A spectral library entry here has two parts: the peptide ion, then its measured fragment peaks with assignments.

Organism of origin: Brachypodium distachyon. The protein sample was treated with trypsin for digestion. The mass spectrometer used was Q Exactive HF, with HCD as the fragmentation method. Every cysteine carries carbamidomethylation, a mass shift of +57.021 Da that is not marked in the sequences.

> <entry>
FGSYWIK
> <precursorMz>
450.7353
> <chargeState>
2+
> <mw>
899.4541
#	ProductMz	int [%]	annotation
1	110.07	1.5
2	112.09	3.1
3	115.09	1.7
4	116.07	1.2
5	120.08	100.0	F immonium
6	129.10	5.4	y1-H2O
7	130.06	1.2
8	130.09	6.9	y1-NH3
9	132.08	2.2
10	136.08	6.6	Y immonium
11	143.08	1.5
12	143.12	2.9
13	147.11	8.3	y1
14	157.10	1.1
15	158.09	7.9
16	159.09	13.4	W immonium
17	172.11	4.2
18	175.12	16.3
19	177.10	7.1	a2
20	185.09	1.1
21	191.12	9.3
22	197.13	1.2
23	198.09	1.3
24	199.18	1.9
25	205.10	8.0	b2
26	215.11	18.8
27	219.11	6.7
28	223.11	1.6
29	230.08	2.3
30	232.14	3.0
31	260.20	7.9	y2
32	272.18	2.4
33	274.12	1.1	b3-H2O
34	276.13	2.3
35	290.11	2.5	internal GSY-H2O
36	292.13	1.7	b3
37	302.63	1.8
38	302.67	3.5
39	308.13	2.5	internal GSY
40	322.15	1.2	internal YW-CO
41	337.19	1.5
42	350.15	1.5	internal YW
43	362.18	4.7
44	415.21	7.9
45	416.20	2.3
46	432.24	1.9
47	433.22	7.8
48	437.18	3.8	b4-H2O
49	444.21	1.0
50	446.27	4.1	y3
51	466.21	3.1
52	476.19	1.2
53	494.21	4.1	internal GSYW
54	562.28	1.1
55	571.39	3.1
56	609.34	3.0	y4
57	670.46	1.0
58	674.37	1.2
59	696.37	5.1	y5
60	735.38	1.5	y6-H2O
61	753.39	13.8	y6
62	802.47	2.2
Assignment confidence: 0.99

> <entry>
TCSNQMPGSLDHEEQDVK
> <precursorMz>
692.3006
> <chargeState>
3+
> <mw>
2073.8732
#	ProductMz	int [%]	annotation
1	110.07	14.3	H immonium
2	119.08	100.0
3	129.07	5.4
4	129.10	38.7	y1-H2O
5	130.09	20.7	y1-NH3
6	132.08	7.1
7	133.04	12.9	C(cam) immonium
8	136.08	8.2
9	145.10	18.8
10	147.11	39.6	y1
11	155.08	10.0
12	157.06	5.9
13	171.08	8.8
14	173.09	8.5
15	175.12	16.6
16	184.11	7.1
17	195.09	6.1
18	200.14	10.8
19	202.08	13.2
20	210.02	6.9
21	215.22	10.6
22	215.24	12.1
23	215.26	7.7
24	216.10	9.8
25	219.11	5.1
26	221.10	8.8
27	226.08	8.0
28	227.05	24.9
29	228.17	8.0	y2-H2O
30	232.11	6.4
31	232.14	24.1
32	234.09	21.1	a2
33	240.10	5.4
34	242.11	4.5	internal PGS
35	243.11	23.9
36	246.18	70.9	y2
37	248.07	8.2
38	249.10	18.2
39	258.11	14.3
40	260.11	4.8
41	262.09	57.1	b2
42	267.11	27.1
43	302.65	21.5
44	312.13	7.3	internal SNQ-H2O
45	313.11	9.7
46	327.20	6.6
47	330.14	43.2	internal SNQ
48	349.12	7.7	b3
49	357.25	6.6
50	363.14	8.0
51	368.16	7.8
52	373.18	5.3
53	374.15	4.6	internal NQM
54	381.15	6.3
55	450.17	5.6
56	461.18	9.4	internal SNQM
57	463.16	7.7	b4
58	470.22	5.7	internal PGSLD
59	489.27	8.0	y4
60	502.18	6.0	internal EEQD
61	537.20	5.9
62	546.26	5.2
63	554.73	7.2
64	564.27	11.3
65	574.19	5.1	b5-NH3
66	591.22	6.5	b5
67	595.30	7.5
68	606.76	5.9
69	607.28	4.7
70	618.31	6.8	y5
71	628.79	5.8	y11++
72	639.24	5.1
73	668.31	6.4	y12-H2O++
74	668.81	7.0	y12-NH3++
75	674.35	13.4
76	677.32	48.8	y12++
77	694.34	8.7
78	742.84	13.4	y13++
79	747.35	8.1	y6
80	798.36	5.1	y14-NH3++
81	827.37	12.1
82	828.38	21.9
83	865.37	5.6
84	884.41	17.7	y7
85	907.40	7.2	y16++
86	915.39	5.4
87	983.41	6.2
88	999.43	11.3	y8
89	1001.43	6.4
90	1002.43	9.6
91	1026.54	5.2
92	1108.46	24.5
93	1112.52	6.5	y9
94	1116.47	21.1
95	1141.47	6.3
96	1207.52	8.7
97	1239.49	4.8
98	1256.57	8.2	y11
99	1335.61	7.7	y12-H2O
100	1353.63	55.3	y12
Assignment confidence: 0.99